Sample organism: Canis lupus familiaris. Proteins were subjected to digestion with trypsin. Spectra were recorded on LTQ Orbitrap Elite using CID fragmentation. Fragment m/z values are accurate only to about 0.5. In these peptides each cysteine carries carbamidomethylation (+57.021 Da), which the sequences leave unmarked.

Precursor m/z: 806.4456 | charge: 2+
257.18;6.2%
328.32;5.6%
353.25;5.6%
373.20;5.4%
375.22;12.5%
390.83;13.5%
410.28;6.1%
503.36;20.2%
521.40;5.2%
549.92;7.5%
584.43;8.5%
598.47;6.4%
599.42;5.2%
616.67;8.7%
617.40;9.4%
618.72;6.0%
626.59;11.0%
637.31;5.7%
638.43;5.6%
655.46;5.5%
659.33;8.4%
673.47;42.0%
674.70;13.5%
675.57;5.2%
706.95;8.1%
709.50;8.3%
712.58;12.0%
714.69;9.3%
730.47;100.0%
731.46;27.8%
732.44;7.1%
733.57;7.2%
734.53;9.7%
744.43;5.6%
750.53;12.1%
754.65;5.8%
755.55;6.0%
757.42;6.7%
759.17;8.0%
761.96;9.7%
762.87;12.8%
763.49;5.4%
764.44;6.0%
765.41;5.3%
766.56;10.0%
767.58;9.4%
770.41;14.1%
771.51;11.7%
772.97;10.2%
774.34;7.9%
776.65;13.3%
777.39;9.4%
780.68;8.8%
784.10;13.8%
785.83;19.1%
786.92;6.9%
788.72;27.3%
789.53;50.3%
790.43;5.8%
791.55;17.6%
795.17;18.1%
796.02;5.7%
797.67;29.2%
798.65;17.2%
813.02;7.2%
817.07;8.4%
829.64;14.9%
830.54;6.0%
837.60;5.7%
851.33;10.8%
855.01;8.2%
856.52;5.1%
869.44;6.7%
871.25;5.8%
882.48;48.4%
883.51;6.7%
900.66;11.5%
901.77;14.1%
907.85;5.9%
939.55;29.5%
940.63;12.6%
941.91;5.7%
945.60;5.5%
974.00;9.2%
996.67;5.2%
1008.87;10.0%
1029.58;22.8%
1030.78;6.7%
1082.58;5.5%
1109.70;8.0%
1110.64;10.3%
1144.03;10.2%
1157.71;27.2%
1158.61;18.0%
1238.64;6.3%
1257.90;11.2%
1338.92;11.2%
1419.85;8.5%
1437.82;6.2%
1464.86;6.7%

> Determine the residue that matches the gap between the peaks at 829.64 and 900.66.
The gap equals 71.02 and corresponds to alanine (A), which has a residue mass of 71.04.

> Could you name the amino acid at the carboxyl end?
R = arginine.

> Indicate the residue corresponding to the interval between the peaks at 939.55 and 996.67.
The separation is 57.12, consistent with glycine (G) at residue mass 57.02.

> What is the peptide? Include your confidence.
AGQVVQEAVGGLQTVR
Confidence: secure, 99%

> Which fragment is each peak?
mz,ion
328.32,a4
375.22,y3
503.36,y4
598.47,y5-H2O
655.46,y6-H2O
673.47,y6
730.47,y7
731.46,y7 isotope
755.55,a8
797.67,p-H2O++
829.64,y8
830.54,y8 isotope
882.48,b9
900.66,y9
939.55,b10
940.63,b10 isotope
996.67,b11
1029.58,y10
1109.70,b12
1157.71,y11
1158.61,y11 isotope
1419.85,b15-H2O
1437.82,b15